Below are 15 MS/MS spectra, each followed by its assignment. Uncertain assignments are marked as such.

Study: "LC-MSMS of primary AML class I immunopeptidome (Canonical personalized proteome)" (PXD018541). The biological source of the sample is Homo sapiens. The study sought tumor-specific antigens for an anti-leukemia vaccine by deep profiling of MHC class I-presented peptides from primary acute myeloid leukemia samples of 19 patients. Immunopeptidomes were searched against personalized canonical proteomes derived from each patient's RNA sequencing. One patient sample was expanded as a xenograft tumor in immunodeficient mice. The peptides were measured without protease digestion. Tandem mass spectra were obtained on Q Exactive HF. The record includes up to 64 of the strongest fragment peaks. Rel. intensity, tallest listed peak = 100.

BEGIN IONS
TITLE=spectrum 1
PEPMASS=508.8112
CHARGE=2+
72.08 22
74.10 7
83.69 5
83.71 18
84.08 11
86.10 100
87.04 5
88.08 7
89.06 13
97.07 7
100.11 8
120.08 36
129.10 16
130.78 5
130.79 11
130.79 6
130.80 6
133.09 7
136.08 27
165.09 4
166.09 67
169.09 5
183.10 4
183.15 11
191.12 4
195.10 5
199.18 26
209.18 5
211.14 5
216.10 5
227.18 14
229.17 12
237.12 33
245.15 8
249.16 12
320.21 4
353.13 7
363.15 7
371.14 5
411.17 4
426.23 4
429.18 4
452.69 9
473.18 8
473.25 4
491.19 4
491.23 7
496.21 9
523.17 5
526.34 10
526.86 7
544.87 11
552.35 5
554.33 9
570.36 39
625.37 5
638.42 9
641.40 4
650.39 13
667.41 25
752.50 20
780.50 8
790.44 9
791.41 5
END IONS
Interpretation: ILKTNPIAF
Confidence in the match: probable, 90%
Modified residues: none; Share of listed intensity explained: 54%; Residues the ladder does not order: K3-N5
What each peak is: 84.08 = immonium K-NH3, 86.10 = immonium L/I, 120.08 = immonium F, 166.09 = y1, 183.15 = PI-CO internal, 199.18 = a2, 211.14 = PI internal, 216.10 = TN internal, 227.18 = b2, 237.12 = y2, 426.23 = TNPI internal, 552.35 = b5-H2O, 570.36 = b5, 650.39 = b6-NH3, 667.41 = b6, 752.50 = a7, 780.50 = b7, 790.44 = y7

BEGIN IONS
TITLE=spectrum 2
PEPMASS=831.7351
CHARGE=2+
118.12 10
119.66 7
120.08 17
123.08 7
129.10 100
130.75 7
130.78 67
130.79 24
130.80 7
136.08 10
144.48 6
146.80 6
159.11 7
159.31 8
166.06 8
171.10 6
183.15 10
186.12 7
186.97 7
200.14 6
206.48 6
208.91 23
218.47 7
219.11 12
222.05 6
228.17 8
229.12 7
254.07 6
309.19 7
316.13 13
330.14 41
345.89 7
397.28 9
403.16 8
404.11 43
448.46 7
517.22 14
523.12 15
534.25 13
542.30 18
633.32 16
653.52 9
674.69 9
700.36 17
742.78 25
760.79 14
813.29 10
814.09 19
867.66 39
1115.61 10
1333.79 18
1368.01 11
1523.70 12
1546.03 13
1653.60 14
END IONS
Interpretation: unknown

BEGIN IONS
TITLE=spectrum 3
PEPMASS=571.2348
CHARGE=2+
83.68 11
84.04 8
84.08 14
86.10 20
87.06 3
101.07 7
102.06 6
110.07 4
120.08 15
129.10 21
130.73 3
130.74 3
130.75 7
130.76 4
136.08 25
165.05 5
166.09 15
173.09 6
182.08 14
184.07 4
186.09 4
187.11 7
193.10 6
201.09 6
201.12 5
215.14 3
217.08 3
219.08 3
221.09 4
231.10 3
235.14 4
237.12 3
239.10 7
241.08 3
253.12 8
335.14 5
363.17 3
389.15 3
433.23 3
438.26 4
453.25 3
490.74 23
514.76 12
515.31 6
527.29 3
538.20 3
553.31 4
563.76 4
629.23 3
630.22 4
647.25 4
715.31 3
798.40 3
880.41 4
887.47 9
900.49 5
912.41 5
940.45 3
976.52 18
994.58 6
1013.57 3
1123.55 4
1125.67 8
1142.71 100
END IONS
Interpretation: none found

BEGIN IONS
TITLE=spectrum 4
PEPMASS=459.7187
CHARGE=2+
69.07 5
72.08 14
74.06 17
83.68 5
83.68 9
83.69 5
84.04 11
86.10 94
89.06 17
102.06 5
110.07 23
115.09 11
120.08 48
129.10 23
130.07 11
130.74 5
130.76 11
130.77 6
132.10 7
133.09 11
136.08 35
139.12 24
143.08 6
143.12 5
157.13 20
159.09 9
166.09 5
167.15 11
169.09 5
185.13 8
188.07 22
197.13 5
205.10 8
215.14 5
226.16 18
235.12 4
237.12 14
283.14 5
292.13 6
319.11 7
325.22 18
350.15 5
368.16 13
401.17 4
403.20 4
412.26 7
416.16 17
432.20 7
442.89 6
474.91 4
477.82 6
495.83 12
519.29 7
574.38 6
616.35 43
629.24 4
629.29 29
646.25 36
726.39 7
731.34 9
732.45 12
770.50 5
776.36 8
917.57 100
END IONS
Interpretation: no confident match

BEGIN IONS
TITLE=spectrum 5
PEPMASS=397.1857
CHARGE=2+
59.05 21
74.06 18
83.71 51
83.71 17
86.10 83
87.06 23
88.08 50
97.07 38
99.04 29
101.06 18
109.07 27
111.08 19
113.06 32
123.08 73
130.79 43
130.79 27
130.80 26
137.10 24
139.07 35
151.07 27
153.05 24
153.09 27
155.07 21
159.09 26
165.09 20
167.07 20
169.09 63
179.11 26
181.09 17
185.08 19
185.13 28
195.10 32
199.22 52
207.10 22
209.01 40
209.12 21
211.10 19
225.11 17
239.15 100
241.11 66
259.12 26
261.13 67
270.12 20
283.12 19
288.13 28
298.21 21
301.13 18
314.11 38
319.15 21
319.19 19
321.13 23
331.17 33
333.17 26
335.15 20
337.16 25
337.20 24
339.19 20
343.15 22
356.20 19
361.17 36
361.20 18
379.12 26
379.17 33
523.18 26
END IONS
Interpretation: unassigned

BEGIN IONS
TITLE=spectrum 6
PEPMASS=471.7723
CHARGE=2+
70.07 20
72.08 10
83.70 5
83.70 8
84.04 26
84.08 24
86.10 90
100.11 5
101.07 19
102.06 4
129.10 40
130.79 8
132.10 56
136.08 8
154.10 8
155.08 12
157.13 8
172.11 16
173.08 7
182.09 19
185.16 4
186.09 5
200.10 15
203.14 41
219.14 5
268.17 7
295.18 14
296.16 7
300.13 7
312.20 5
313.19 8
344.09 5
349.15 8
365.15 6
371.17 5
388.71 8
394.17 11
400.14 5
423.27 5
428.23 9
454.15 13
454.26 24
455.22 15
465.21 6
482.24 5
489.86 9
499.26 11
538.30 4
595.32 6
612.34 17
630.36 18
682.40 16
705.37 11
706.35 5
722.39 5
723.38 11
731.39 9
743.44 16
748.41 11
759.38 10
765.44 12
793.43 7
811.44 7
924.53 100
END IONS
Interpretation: QAIKNGQAL
Confidence in the match: probable, 90%
Modified residues: none; Share of listed intensity explained: 50%; Residues the ladder does not order: Q1-A2, K4-G6
What each peak is: 84.04 = immonium Q-NH3, 84.08 = immonium K-NH3, 86.10 = immonium L/I, 101.07 = a1, 132.10 = y1, 172.11 = a2, 182.09 = b2-H2O, 186.09 = GQ internal, 200.10 = b2, 203.14 = y2, 295.18 = b3-H2O, 296.16 = b3-NH3, 300.13 = NGQ internal, 313.19 = b3, 371.17 = NGQA internal, 423.27 = b4-H2O, 428.23 = KNGQ internal, 538.30 = b5-NH3, 595.32 = b6-NH3, 612.34 = b6, 630.36 = y6, 722.39 = b7-H2O, 723.38 = b7-NH3, 743.44 = y7, 793.43 = b8-H2O, 811.44 = b8

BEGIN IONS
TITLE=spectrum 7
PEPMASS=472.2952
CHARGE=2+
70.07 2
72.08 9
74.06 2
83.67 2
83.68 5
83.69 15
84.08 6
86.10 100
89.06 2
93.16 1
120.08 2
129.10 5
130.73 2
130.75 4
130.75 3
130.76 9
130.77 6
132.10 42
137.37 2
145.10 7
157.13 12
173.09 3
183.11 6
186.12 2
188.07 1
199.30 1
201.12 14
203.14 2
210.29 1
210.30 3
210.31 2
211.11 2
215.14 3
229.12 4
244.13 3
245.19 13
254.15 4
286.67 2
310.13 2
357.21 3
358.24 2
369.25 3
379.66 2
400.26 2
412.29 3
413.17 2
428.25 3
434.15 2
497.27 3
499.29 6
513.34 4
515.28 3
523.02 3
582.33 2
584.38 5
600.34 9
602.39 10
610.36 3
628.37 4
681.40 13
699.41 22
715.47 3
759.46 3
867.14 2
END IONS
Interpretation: no confident match

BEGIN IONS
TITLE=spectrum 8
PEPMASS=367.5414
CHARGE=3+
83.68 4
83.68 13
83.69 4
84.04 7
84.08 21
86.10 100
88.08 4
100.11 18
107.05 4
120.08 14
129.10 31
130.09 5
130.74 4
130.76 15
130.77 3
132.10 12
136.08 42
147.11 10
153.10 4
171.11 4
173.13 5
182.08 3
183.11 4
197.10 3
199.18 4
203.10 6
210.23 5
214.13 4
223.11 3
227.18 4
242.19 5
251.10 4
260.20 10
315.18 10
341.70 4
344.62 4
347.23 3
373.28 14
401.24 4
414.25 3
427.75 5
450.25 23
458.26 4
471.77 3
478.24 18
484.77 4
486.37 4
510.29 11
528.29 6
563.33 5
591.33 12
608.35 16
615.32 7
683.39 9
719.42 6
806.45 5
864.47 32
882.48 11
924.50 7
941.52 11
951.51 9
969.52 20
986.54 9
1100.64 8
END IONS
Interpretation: GRTYLKYSI
Confidence in the match: secure, 98%
Modified residues: none; Share of listed intensity explained: 54%; Residues the ladder does not order: G1-R2
What each peak is: 84.08 = immonium K-NH3, 86.10 = immonium L/I, 132.10 = y1, 136.08 = immonium Y, 197.10 = b2-NH3, 214.13 = b2, 223.11 = YS-CO internal, 242.19 = LK internal, 251.10 = YS internal, 315.18 = b3, 450.25 = a4, 478.24 = b4, 510.29 = y4, 563.33 = a5, 591.33 = b5, 719.42 = b6, 864.47 = b7-H2O, 882.48 = b7, 941.52 = a8, 951.51 = b8-H2O, 969.52 = b8

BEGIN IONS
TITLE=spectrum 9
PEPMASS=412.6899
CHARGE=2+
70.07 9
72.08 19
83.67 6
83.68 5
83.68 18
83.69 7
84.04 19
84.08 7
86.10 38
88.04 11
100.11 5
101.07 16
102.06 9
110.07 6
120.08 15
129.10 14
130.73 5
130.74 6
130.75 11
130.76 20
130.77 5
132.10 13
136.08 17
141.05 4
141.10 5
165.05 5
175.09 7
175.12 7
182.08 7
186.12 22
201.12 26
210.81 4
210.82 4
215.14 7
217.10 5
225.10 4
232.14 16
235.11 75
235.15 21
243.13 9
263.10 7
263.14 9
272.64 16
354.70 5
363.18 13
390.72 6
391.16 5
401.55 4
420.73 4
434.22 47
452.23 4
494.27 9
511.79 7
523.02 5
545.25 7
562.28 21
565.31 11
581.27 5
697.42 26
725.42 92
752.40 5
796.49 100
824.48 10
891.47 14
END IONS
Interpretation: unknown

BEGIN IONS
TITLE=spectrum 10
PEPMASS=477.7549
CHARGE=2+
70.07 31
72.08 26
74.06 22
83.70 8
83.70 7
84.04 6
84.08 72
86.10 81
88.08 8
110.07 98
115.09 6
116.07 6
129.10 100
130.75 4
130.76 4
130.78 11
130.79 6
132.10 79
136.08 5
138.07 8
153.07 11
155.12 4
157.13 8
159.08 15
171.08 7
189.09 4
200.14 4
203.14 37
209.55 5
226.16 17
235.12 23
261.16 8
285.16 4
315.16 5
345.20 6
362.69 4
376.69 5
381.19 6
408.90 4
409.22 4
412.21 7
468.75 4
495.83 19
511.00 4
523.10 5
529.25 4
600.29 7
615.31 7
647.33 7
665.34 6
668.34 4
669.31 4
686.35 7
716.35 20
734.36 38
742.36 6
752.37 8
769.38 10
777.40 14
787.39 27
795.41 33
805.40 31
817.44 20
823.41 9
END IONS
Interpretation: HPKGGSTSAL
Confidence in the match: probable, 85%
Modified residues: none; Share of listed intensity explained: 62%; Residues the ladder does not order: K3-T7
What each peak is: 70.07 = immonium P, 74.06 = immonium T, 84.08 = immonium K-NH3, 86.10 = immonium L/I, 110.07 = immonium H, 132.10 = y1, 159.08 = SA internal, 171.08 = ST-H2O internal, 189.09 = ST internal, 203.14 = y2, 226.16 = PK internal, 235.12 = b2, 345.20 = b3-H2O, 376.69 = b8^2, 409.22 = y9^2, 412.21 = b9^2, 468.75 = precursor-H2O^2, 647.33 = b7-H2O, 665.34 = b7, 734.36 = b8-H2O, 752.37 = b8, 795.41 = a9, 805.40 = b9-H2O, 817.44 = y9, 823.41 = b9

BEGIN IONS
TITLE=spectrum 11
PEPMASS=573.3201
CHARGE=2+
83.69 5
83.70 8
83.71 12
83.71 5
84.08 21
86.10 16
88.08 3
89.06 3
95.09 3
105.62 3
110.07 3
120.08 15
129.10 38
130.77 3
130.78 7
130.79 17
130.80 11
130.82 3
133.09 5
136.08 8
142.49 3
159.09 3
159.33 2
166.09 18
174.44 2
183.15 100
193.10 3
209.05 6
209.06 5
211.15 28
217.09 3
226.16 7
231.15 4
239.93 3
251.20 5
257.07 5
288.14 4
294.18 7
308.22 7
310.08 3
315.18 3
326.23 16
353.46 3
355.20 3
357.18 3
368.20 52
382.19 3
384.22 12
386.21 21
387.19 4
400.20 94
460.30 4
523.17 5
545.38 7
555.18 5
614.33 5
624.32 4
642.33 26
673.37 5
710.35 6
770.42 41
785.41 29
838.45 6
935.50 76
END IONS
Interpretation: PLPKETWKF
Confidence in the match: uncertain, 55%
What each peak is: 84.08 = immonium K-NH3, 86.10 = immonium L/I, 120.08 = immonium F, 159.09 = immonium W, 166.09 = y1, 183.15 = a2, 211.15 = b2, 294.18 = y2, 355.20 = PKE internal, 642.33 = PKETW internal, 710.35 = y5, 770.42 = PKETWK internal, 838.45 = y6, 935.50 = y7

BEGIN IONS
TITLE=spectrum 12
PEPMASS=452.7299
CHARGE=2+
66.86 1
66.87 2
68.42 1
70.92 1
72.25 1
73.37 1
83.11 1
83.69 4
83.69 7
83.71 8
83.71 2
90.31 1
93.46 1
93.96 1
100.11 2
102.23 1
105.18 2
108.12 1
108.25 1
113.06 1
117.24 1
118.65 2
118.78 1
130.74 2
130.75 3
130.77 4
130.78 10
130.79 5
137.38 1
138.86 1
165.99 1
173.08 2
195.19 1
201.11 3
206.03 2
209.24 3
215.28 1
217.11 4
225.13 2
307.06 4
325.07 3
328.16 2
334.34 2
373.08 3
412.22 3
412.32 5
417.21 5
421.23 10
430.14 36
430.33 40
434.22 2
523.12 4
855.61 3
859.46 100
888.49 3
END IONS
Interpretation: none found

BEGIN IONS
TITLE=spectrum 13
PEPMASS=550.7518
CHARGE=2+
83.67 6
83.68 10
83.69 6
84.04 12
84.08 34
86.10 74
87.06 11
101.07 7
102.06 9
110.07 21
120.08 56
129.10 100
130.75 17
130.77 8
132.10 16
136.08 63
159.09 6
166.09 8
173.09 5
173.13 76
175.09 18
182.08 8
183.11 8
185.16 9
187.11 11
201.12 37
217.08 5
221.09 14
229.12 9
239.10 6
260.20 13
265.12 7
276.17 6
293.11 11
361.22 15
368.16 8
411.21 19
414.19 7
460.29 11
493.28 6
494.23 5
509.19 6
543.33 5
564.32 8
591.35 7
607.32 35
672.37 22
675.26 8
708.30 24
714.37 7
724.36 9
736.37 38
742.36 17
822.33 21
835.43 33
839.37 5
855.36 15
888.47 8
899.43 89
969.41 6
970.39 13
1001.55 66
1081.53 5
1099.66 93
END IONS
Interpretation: TEHPENFNL
Confidence in the match: uncertain, 50%
What each peak is: 84.04 = immonium E-H2O, 86.10 = immonium L/I, 87.06 = immonium N, 102.06 = immonium E, 110.07 = immonium H, 120.08 = immonium F, 132.10 = y1, 229.12 = y2-NH3, 368.16 = b3, 708.30 = b6, 855.36 = b7, 969.41 = b8

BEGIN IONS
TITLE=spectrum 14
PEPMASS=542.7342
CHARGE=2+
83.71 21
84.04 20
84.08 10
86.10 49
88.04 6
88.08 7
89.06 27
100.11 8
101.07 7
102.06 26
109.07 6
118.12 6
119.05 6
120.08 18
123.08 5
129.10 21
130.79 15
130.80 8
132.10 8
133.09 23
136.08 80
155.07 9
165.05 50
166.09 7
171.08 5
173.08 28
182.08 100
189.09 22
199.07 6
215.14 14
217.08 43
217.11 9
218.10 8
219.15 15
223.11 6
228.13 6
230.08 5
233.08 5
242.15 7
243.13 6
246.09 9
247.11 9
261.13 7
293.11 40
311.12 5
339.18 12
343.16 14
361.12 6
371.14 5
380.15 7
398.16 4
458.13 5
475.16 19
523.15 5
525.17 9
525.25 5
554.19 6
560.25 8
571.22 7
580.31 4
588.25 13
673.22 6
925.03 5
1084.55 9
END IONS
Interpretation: NMNDLVSEY
Confidence in the match: secure, 98%
Modified residues: none; Share of listed intensity explained: 45%; Residues the ladder does not order: N1-M2, N3-D4
What each peak is: 84.04 = immonium E-H2O, 86.10 = immonium L/I, 88.04 = immonium D, 102.06 = immonium E, 136.08 = immonium Y, 182.08 = y1, 218.10 = a2, 246.09 = b2, 293.11 = y2-H2O, 311.12 = y2, 343.16 = NDL internal, 361.12 = MND internal, 380.15 = y3-H2O, 398.16 = y3, 458.13 = b4-NH3, 475.16 = b4, 560.25 = a5, 571.22 = b5-NH3, 588.25 = b5

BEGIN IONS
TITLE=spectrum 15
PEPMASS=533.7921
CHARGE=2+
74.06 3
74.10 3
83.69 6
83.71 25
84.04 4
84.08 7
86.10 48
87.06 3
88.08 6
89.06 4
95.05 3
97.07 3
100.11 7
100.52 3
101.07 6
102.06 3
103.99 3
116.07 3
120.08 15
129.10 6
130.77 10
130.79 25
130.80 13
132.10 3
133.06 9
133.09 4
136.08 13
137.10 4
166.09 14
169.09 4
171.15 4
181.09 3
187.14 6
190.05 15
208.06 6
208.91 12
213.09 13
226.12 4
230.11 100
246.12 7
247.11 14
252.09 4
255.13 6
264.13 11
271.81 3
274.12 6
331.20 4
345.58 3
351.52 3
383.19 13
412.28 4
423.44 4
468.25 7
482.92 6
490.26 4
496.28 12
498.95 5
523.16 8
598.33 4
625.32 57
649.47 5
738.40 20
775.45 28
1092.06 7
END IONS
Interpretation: unknown